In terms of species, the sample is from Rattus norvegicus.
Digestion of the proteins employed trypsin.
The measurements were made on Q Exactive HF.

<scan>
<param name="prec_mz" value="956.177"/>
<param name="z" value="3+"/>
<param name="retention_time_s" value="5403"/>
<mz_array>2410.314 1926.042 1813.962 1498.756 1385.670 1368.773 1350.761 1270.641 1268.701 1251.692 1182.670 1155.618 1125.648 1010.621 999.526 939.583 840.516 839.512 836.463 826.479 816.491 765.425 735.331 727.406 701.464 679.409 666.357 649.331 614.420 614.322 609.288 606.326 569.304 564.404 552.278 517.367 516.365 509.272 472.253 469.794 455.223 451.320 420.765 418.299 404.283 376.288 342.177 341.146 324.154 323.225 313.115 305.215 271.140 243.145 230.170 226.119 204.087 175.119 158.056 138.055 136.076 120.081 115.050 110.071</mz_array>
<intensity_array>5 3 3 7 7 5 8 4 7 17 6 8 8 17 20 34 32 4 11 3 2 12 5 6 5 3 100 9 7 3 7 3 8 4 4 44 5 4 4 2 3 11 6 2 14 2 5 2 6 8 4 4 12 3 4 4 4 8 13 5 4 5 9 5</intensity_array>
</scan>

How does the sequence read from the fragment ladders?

The precursor at m/z 956.177 with charge 3+ has a neutral mass of 2865.509 Da.

y series, C-terminal end first, starting from the mass of water plus a proton (19.018):
y1 175.119: +156.101 = R
y ion 472.253: +297.134 = residues not identified by this step
y ion 569.304: +97.051 = P
y ion 666.357: +97.053 = P
y ion 765.425: +99.068 = V
y ion 836.463: +71.038 = A
y ion 999.526: +163.063 = Y
y ion 1155.618: +156.092 = a gap that could be R, or G + V
y ion 1270.641: +115.023 = D
y ion 1385.670: +115.029 = D
y ion 1498.756: +113.086 = L/I
Going from the last y ion to the whole peptide (MH+): 1367.76 = residues not identified by this step

The b ladder begins at 1.007 (a proton) and is read from the N-terminus:
b1 404.283: +403.276 = V with the terminal +304.21
b2 517.367: +113.084 = L/I
b3 614.420: +97.053 = P
b5 840.516: +226.096 = a gap that could be E + P
b6 939.583: +99.067 = V
b7 1010.621: +71.038 = A
b8 1125.648: +115.027 = D
b9 1182.670: +57.022 = G
b11 1368.773: +186.103 = a gap that could be S + V

Combined: [TMTpro]-VLP[gap 226.096]VADG[gap 186.103]LDD[gap 156.092]YAVPP[gap 297.134]R. These steps give only the mass of each gap. L = Leu or Ile.

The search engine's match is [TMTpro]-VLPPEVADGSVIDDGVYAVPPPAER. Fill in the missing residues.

226.096 = PE (calculated 226.095)
186.103 = SV (calculated 186.100)
156.092 = GV (calculated 156.090)
297.134 = PAE (calculated 297.132)
The whole peptide comes to 2865.508 Da, against 2865.509 measured.

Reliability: confident, 99%
Assignments:
| m/z | ion |
|---|---|
| 136.08 | Y immonium |
| 175.12 | y1 |
| 305.22 | tag ion |
| 324.15 | internal PPE |
| 376.29 | a1 |
| 404.28 | b1 |
| 455.22 | y4-NH3 |
| 472.25 | y4 |
| 517.37 | b2 |
| 552.28 | y5-NH3 |
| 569.30 | y5 |
| 609.29 | internal PPEVAD |
| 614.42 | b3 |
| 649.33 | y6-NH3 |
| 666.36 | y6 |
| 765.43 | y7 |
| 836.46 | y8 |
| 840.52 | b5 |
| 939.58 | b6 |
| 999.53 | y9 |
| 1010.62 | b7 |
| 1125.65 | b8 |
| 1155.62 | y11 |
| 1182.67 | b9 |
| 1251.69 | b10-H2O |
| 1270.64 | y12 |
| 1350.76 | b11-H2O |
| 1368.77 | b11 |
| 1385.67 | y13 |
| 1498.76 | y14 |